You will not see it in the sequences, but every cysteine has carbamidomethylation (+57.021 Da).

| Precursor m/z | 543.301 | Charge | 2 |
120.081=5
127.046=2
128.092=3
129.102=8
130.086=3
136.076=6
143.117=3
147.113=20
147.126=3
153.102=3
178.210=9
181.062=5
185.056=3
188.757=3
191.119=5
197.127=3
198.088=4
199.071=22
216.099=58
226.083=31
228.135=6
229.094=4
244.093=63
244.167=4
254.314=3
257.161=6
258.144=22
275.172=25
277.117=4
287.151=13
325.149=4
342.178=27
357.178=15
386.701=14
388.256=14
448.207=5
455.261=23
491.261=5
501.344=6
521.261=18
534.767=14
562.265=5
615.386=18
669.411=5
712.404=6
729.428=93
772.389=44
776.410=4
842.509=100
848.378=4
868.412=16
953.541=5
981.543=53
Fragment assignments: 129.102 (y1-H2O) | 130.086 (y1-NH3) | 147.113 (y1) | 216.099 (a2) | 226.083 (b2-H2O) | 228.135 (internal IN) | 229.094 (internal NN) | 244.093 (b2) | 257.161 (y2-H2O) | 258.144 (y2-NH3) | 275.172 (y2) | 342.178 (internal INN) | 357.178 (b3) | 388.256 (y3) | 455.261 (internal INNL) | 501.344 (y4) | 615.386 (y5) | 712.404 (y6-NH3) | 729.428 (y6) | 842.509 (y7) | 953.541 (y8-H2O)
Sequence: NEINNLIQK
Assignment confidence: 0.99
PTMs: none; Monoisotopic mass: 1084.5877 Da; Bonds covered: 7 of 8; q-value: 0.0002; Taxon: Trichoplusia ni; Order taken from the database: N1-E2

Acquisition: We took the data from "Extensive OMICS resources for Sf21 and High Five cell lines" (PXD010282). Species listed for the study: Spodoptera frugiperda and Trichoplusia ni. The sample: strain: High Five; material: cells; extract: tryptic peptides, high pH reversed-phase prefractionated; method: MaxQuant Andromeda peak list, HCD FTMS. Proteins were proteolysed with trypsin. Processing: isotope clusters collapsed and converted to charge 1; other peaks left as measured.